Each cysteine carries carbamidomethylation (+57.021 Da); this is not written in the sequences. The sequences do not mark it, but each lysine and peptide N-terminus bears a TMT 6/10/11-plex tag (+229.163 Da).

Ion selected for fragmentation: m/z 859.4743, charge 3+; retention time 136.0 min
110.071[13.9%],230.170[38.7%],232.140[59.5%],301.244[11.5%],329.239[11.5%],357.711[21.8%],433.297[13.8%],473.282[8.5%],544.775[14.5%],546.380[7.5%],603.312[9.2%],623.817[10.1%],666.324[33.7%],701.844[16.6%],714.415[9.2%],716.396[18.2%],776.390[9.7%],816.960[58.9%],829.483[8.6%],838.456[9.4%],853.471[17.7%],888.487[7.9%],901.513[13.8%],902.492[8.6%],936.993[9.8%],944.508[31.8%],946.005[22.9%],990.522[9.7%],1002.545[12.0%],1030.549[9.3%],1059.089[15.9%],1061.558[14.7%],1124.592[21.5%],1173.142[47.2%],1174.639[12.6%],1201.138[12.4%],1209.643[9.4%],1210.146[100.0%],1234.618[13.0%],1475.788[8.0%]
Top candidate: VCNLIDSGTKEGASILLDGR, probability 99%
Calculated monoisotopic mass: 2575.4045 Da | Precursor error: -1.3 ppm | Bond coverage: 12 of 19 | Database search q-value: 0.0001 | Protein: methylmalonate-semialdehyde dehydrogenase (CoA acylating) (ALDH6A1, A0ABI8AAA9) | Position in protein: 402-421 | Species: Felis catus
Identified fragments: 232.140 y2; 901.513 y9; 1030.549 y10; 816.960 y14++; 1124.592 y19++; 329.239 b1; 603.312 b3; 716.396 b4; 829.483 b5; 944.508 b6; 838.456 b11++; 902.492 b13++; 946.005 b14++; 1002.545 b15++; 1059.089 b16++; 1173.142 b18++; 936.993 b14-H2O++; 301.244 a1; 853.471 p-H2O+++; 230.170 tag ion

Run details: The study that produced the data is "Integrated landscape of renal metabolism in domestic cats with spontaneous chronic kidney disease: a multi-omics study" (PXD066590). The specimen is from Felis catus. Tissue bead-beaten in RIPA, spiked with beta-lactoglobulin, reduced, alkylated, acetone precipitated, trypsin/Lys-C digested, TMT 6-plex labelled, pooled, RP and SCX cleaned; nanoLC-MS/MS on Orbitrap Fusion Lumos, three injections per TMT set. Sample details: material: kidney medulla. Cleaved with trypsin. The mass spectrometer was Orbitrap Fusion Lumos.